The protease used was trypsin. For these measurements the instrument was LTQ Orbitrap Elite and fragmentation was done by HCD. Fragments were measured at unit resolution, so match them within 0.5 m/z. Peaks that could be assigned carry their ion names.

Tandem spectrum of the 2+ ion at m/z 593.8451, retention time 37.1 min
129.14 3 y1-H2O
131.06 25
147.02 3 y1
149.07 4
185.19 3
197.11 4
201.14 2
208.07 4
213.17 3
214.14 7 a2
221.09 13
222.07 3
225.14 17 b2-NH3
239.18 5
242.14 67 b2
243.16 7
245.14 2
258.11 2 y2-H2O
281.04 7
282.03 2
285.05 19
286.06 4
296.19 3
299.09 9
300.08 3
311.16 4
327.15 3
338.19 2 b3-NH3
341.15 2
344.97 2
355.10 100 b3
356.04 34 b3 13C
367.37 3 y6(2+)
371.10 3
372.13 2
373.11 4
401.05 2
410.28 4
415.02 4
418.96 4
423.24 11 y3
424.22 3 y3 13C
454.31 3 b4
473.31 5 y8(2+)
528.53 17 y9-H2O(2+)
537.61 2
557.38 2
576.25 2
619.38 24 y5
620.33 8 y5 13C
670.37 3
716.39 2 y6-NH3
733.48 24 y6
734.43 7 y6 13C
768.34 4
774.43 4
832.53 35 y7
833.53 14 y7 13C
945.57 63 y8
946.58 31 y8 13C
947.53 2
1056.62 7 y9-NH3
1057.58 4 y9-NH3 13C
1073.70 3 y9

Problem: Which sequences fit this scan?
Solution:
* LQIVNPVFEK (confidence 99%)